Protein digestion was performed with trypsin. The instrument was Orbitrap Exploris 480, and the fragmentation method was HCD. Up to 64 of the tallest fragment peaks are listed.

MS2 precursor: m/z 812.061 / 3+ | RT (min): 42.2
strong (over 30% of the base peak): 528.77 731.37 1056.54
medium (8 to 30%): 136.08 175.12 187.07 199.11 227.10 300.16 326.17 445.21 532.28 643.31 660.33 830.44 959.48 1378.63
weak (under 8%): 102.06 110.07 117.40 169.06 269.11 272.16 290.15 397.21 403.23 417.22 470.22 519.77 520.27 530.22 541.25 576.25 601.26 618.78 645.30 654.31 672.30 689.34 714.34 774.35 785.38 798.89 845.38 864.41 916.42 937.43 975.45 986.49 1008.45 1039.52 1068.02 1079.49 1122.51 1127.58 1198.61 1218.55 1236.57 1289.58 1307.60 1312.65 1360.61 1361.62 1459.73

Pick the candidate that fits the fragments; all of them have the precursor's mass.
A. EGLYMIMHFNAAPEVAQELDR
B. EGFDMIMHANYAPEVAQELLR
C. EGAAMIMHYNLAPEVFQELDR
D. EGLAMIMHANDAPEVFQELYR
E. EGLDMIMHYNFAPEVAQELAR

Option A. b and y ions that find a matching peak: 27 for A, 2 for B, 6 for C, 4 for D and 4 for E.

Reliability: 99%
Peak labels:
175.12 → y1
290.15 → y2
403.23 → y3
532.28 → y4
660.33 → y5
731.37 → y6
830.44 → y7
959.48 → y8
1056.54 → y9
528.77 → y9++
1127.58 → y10
1198.61 → y11
1312.65 → y12
1459.73 → y13
798.89 → y14++
864.41 → y15++
986.49 → y17++
1068.02 → y18++
187.07 → b2
300.16 → b3
975.45 → b8
1122.51 → b9
1236.57 → b10
618.78 → b10++
1307.60 → b11
654.31 → b11++
1378.63 → b12
643.31 → y5-NH3
714.34 → y6-NH3
1039.52 → y9-NH3
519.77 → y9-H2O++
169.06 → b2-H2O
445.21 → b4-H2O
576.25 → b5-H2O
689.34 → b6-H2O
1218.55 → b10-H2O
1289.58 → b11-H2O
645.30 → b11-H2O++
102.06 → a1
272.16 → a3
199.11 → int. PE-CO
227.10 → int. PE
269.11 → int. MH
326.17 → int. PEV
397.21 → int. APEV
470.22 → int. HFNA
110.07 → imm. H
136.08 → imm. Y
520.27 → y9-H2O++ isotope